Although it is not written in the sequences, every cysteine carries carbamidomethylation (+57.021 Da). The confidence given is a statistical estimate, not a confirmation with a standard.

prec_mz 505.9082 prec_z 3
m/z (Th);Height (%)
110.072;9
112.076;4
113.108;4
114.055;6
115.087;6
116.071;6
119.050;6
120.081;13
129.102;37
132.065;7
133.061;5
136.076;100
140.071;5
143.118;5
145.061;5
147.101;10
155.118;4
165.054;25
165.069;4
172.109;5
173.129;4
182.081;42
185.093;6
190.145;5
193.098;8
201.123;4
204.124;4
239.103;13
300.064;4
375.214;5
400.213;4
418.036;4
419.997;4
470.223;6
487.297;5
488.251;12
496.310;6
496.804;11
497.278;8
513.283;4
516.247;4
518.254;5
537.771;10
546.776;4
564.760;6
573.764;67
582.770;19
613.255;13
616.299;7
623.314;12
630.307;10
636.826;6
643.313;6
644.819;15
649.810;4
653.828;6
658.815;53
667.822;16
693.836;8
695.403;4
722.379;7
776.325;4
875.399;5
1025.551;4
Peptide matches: {"ETERDYVRDLGY": "confident"}
Mods: none; Molecular formula: C65H98N18O24; Mass error: +1.7 ppm; Backbone bonds with an ion: 8 of 11; Protein match: Triple functional domain protein (TRIO, O75962); Organism: Homo sapiens
Fragment matches: 136.076 is imm Y, 182.081 is y(1), 239.103 is y(2), 488.251 is a(4), 516.247 is b(4), 573.764 is b(9)-H2O++, 582.770 is b(9)++, 613.255 is b(5)-H2O, 623.314 is y(5), 630.307 is b(10)-H2O++, 643.313 is y(10)++, 658.815 is b(11)-H2O++, 667.822 is b(11)++, 693.836 is y(11)++, 722.379 is y(6), 776.325 is b(6)-H2O, 875.399 is b(7)-H2O

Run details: Organism of origin: Homo sapiens. The sample: strain: BT245; material: cells; genotype: H3K27M knockout (mutant H3F3A allele disrupted); health: diffuse midline glioma, H3K27-altered; treatment: untreated; medium: tumour stem medium; extract: HLA class I immunoprecipitation (W6/32). No digest: the peptides were measured without adding a protease. Peptides were fragmented with HCD and the spectra were recorded on Orbitrap Exploris 480.